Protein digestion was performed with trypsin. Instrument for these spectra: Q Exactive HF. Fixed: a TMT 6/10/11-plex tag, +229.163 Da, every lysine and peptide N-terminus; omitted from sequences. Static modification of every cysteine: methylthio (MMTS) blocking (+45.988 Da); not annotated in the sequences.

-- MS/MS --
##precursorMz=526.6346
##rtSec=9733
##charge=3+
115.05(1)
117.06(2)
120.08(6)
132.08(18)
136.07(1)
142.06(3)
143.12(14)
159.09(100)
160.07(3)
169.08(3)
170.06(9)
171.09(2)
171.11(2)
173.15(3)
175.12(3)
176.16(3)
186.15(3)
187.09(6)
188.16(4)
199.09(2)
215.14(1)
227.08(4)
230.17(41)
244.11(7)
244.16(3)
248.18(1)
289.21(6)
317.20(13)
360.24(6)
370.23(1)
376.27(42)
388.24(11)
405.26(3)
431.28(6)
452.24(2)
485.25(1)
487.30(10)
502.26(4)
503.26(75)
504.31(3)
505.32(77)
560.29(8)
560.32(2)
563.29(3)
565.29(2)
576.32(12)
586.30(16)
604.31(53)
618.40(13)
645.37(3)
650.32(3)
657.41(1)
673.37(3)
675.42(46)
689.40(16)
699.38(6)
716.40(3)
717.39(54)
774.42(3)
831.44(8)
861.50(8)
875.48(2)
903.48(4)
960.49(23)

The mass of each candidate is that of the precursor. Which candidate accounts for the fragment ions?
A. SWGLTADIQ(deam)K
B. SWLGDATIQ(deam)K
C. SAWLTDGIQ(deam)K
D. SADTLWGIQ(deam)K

Candidate D.

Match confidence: secure, 99%
Peak annotations:
mz,ion
159.09,Imm-W
505.32,y2+
503.26,b3+
717.39,b5+
604.31,b4+
675.42,y4+
376.27,y1+
230.17,tag ion
960.49,b7+
689.40,a5+
586.30,b4-H2O+
143.12,int. GI-CO
317.20,b1+
618.40,y3+
576.32,a4+
388.24,b2+
487.30,y2-H2O+
861.50,y5+
244.11,int. WG
289.21,a1+
699.38,b5-H2O+
360.24,a2+
903.48,b6+
875.48,a6+
171.11,int. GI
215.14,int. TL
485.25,b3-H2O+
657.41,y4-H2O+
370.23,b2-H2O+